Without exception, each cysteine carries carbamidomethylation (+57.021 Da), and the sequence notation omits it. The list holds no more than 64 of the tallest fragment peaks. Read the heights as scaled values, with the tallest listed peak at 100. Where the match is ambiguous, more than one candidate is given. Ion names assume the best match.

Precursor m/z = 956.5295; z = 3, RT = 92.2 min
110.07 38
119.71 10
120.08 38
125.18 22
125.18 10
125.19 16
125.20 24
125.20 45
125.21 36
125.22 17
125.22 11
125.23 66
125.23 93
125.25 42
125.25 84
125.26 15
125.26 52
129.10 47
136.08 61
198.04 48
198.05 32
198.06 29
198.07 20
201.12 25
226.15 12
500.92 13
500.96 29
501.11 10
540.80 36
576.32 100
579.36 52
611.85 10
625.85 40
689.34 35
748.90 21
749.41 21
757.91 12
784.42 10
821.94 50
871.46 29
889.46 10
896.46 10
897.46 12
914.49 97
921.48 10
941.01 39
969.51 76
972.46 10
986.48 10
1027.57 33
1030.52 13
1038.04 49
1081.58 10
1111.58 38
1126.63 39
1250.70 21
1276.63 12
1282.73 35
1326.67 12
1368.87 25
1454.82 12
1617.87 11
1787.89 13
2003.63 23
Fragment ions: imm H 110.07; b2-17^2 120.08; imm Y 136.08; b9^2 540.80; b10^2 576.32; b11^2 625.85; y6 689.34; b13-18^2 748.90; b13-18^2 isotope 749.41; b13^2 757.91; b14-18^2 784.42; b15^2 821.94; b16^2 871.46; y8-17 897.46; y8 914.49; y9 1027.57; y10 1126.63; b11 1250.70; y12 1282.73; y14 1454.82; y15 1617.87
Candidates:
1. RVHLEGIFQAVYTAGVVLPKPVGTCR | 90%
Modified residues: only the fixed ones
Calculated mass: 2866.5640 Da
Precursor error: +0.9 ppm
Share of listed intensity explained: 38%
Protein's organism: Homo sapiens
Observed mass: 2866.567 Da
Order not shown by the fragments: R1-Q9, P19-K20, P21-R26

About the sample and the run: The sample is from Homo sapiens. The study asks how HSP90 inhibition kills Burkitt lymphoma cells, after a compound screen across 17 Burkitt lymphoma cell lines. Global proteome and phosphotyrosine profiling were done in Burkitt lymphoma lines (Daudi, DG75) treated with an HSP90 inhibitor, and in cells expressing constitutively active TEL-SYK. The sample: material: Burkitt lymphoma cells; extract: phosphotyrosine enrichment; method: Q Exactive LC-MS/MS. Digest: trypsin. The peptide ions were fragmented by HCD.